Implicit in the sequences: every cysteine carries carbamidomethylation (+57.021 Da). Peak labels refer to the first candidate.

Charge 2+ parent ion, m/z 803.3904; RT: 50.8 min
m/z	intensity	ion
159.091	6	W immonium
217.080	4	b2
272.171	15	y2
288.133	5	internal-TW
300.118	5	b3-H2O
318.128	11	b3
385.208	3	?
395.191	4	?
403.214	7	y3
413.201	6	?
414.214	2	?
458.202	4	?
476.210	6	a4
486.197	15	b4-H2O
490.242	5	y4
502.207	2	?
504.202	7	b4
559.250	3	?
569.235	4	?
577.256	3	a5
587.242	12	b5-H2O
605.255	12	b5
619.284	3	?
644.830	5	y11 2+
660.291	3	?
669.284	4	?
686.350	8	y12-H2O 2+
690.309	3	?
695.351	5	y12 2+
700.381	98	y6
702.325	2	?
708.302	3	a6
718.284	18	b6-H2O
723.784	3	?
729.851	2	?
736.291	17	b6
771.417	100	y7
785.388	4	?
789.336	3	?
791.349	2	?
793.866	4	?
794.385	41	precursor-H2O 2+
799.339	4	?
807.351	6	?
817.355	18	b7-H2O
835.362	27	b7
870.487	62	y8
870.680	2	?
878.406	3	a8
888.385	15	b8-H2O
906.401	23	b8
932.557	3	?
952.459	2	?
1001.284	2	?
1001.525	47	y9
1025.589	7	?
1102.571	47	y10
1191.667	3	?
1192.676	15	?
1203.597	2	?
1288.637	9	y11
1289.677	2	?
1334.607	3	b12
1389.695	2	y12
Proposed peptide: TDTWTMVAPLSMPR (99%)
Modified residues: none | Calculated monoisotopic mass: 1604.7691 Da | Error: -1.8 ppm | Matched intensity: 86% | Neutral mass: 1604.766 Da

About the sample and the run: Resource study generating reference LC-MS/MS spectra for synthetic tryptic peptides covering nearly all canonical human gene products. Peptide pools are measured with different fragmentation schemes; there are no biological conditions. Conditions of this sample: run type: standard. The fragmentation method was HCD. The peptides are synthetic standards.